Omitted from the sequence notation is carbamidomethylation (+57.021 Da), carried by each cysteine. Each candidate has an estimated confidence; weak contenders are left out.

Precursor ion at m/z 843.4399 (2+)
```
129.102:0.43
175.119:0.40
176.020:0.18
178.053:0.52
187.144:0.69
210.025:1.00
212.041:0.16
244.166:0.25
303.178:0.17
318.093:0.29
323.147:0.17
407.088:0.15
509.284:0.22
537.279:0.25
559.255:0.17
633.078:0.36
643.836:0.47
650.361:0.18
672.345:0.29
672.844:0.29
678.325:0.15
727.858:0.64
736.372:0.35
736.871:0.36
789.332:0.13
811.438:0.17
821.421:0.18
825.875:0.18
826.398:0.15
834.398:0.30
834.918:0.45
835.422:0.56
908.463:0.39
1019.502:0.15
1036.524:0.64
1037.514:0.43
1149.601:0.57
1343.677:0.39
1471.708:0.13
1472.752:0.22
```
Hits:
#1 TIQGHLQSENFKQR 0.99
Formula: C72H116N24O23
Calculated monoisotopic mass: 1684.8645 Da
Precursor error: +0.4 ppm
Intensity explained: 59%
Bonds covered: 9 of 13
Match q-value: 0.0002
Precursor neutral mass: 1684.865 Da
Order not shown by the fragments: T1-I2, E9-K12
Peaks accounted for: y1 = 175.12 | a2 = 187.14 | y2 = 303.18 | int. QGH = 323.15 | a5 = 509.28 | b5 = 537.28 | y10++ = 643.84 | b6 = 650.36 | y11++ = 672.35 | y11++ M+1 = 672.84 | y12-NH3++ = 727.86 | y12++ = 736.37 | y12++ M+1 = 736.87 | y6 = 821.42 | precursor-NH3++ = 834.92 | precursor-NH3++ M+1 = 835.42 | y7 = 908.46 | y8-NH3 = 1019.50 | y8 = 1036.52 | y9 = 1149.60 | y11 = 1343.68

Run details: The study's record names Homo sapiens and Mus musculus. The digesting enzyme was trypsin. The instrument was Q Exactive.